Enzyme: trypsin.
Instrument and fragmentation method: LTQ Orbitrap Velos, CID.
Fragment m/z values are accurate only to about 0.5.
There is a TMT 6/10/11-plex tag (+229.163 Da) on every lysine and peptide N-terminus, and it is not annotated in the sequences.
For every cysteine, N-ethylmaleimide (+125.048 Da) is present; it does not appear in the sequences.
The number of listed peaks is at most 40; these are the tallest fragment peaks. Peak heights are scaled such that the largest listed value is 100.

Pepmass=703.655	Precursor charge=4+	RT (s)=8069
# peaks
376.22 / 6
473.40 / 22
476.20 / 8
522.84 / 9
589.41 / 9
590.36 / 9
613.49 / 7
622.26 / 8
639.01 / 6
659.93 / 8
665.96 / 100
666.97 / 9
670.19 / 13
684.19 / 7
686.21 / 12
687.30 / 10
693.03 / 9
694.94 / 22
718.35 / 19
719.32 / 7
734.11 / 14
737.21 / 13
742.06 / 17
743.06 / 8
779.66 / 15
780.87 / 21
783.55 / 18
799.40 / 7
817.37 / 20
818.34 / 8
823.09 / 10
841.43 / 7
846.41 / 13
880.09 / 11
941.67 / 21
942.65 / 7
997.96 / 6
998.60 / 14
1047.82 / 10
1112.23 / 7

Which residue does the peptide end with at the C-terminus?
R, that is, arginine.

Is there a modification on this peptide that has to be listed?
None.

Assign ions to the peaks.
y4 (476.20) | y9²⁺ (522.84) | y5 (589.41) | b7²⁺ (613.49) | b15³⁺ (665.96) | b8²⁺ (670.19) | y13-H2O²⁺ (693.03) | y6 (718.35) | y6 13C (719.32) | b10²⁺ (734.11) | y14²⁺ (737.21) | b11²⁺ (783.55) | y7-H2O (799.40) | y7 (817.37) | y7 13C (818.34) | b14²⁺ (941.67) | b15²⁺ (997.96) | b16²⁺ (1047.82) | b17²⁺ (1112.23)

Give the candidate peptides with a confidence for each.
KPGLEELLAGVDSNLVELEATR
Match probability: 99%